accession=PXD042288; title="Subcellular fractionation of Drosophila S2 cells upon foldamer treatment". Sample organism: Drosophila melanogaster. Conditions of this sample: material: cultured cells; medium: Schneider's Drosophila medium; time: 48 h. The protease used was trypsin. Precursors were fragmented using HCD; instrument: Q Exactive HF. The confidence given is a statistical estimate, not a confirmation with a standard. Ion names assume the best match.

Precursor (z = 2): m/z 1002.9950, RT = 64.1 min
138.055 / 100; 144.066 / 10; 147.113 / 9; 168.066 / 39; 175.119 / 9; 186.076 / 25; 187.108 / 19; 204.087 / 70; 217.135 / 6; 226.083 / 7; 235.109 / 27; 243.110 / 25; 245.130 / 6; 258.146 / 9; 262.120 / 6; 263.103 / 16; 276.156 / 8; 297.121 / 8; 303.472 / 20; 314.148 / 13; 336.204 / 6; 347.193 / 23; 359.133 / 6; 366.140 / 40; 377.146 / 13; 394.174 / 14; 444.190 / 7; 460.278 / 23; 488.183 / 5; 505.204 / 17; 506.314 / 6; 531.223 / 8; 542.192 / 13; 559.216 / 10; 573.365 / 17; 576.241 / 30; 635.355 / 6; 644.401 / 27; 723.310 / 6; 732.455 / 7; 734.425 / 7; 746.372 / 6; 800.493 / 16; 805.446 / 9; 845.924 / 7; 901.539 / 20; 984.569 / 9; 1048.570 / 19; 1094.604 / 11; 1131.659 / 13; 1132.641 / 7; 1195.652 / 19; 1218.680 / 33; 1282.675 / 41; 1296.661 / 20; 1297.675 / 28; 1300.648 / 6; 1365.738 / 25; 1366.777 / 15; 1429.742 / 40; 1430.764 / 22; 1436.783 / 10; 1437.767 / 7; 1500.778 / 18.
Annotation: 147.11 -> y1 +K | 276.16 -> y2 +E | 347.19 -> y3 +A | 460.28 -> y4 +L | 573.37 -> y5 +L | 644.40 -> y6 +A | 800.49 -> y8 +GV | 901.54 -> y9 +T | 1048.57 -> y10 +M[Oxidation] | 1195.65 -> y11 +F | 1282.68 -> y12 +S | 1429.74 -> y13 +F | 1500.78 -> y14 +A | 263.10 -> b2 +DF | 377.15 -> b3 +N | 505.20 -> b4 +Q | 576.24 -> b5 +A | 723.31 -> b6 +F | 258.15 -> y2-H2O | 984.57 -> y10-CH4SO | 1218.68 -> y12-CH4SO | 1365.74 -> y13-CH4SO | 1436.78 -> y14-CH4SO | 359.13 -> b3-H2O | 488.18 -> b4-NH3 | 559.22 -> b5-NH3 | 235.11 -> a2 | 314.15 -> int. NQA
Likeliest peptide: DFNQAFSFM[Oxidation]TGVALLAEK (prob. 99%)
Modifications: oxidation on M9; Precursor mass error: +4.6 ppm; Explained intensity: 45%; Backbone bonds with an ion: 15 of 17; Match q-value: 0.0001; Taxon: Drosophila melanogaster